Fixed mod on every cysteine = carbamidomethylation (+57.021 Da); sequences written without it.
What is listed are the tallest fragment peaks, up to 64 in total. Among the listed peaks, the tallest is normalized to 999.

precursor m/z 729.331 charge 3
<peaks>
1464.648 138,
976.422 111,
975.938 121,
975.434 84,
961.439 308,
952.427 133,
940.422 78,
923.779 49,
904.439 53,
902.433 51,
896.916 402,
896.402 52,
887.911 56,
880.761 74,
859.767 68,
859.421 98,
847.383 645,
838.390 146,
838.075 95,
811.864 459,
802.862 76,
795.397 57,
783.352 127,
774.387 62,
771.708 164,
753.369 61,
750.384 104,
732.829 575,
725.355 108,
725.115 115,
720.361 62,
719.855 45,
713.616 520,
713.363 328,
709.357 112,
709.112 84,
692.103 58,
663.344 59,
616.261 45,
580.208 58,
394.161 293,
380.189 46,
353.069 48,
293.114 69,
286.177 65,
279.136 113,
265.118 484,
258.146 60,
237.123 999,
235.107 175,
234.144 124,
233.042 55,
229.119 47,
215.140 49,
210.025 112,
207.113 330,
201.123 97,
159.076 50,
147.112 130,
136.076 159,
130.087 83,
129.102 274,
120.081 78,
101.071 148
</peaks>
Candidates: {"TYEVAGTPCCSARELQESK": 0.90}
PTMs: only the fixed ones
Calculated monoisotopic mass: 2184.9780 Da
Intensity explained: 58%
From protein: Inward rectifier potassium channel 4 (KCNJ4, P48050)
Observed mass: 2184.971 Da
Labelled peaks:
<peaks>
1464.648 138 y12,
976.422 111 none,
975.938 121 none,
975.434 84 none,
961.439 308 y17^2,
952.427 133 y17-H2O^2,
940.422 78 none,
923.779 49 none,
904.439 53 none,
902.433 51 none,
896.916 402 y16^2,
896.402 52 none,
887.911 56 y16-H2O^2,
880.761 74 none,
859.767 68 none,
859.421 98 none,
847.383 645 y15^2,
838.390 146 none,
838.075 95 none,
811.864 459 y14^2,
802.862 76 y14-H2O^2,
795.397 57 none,
783.352 127 y13^2,
774.387 62 none,
771.708 164 none,
753.369 61 none,
750.384 104 none,
732.829 575 y12^2,
725.355 108 none,
725.115 115 none,
720.361 62 none,
719.855 45 none,
713.616 520 none,
713.363 328 none,
709.357 112 none,
709.112 84 none,
692.103 58 none,
663.344 59 none,
616.261 45 none,
580.208 58 none,
394.161 293 b3,
380.189 46 none,
353.069 48 none,
293.114 69 YE internal,
286.177 65 none,
279.136 113 none,
265.118 484 b2,
258.146 60 none,
237.123 999 a2,
235.107 175 none,
234.144 124 y2,
233.042 55 none,
229.119 47 EV internal,
215.140 49 none,
210.025 112 none,
207.113 330 none,
201.123 97 EV-CO internal,
159.076 50 GT internal,
147.112 130 y1,
136.076 159 immonium Y,
130.087 83 y1-NH3,
129.102 274 y1-H2O,
120.081 78 none,
101.071 148 immonium Q
</peaks>

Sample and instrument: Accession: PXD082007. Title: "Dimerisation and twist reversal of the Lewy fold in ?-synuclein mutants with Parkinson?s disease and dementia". The specimen is from Homo sapiens. Conditions of this sample: material: brain; extract: sarkosyl-insoluble fraction; method: label-free LC-MS/MS, Q Exactive Plus. The digestion used trypsin. Fragment ions were generated by HCD.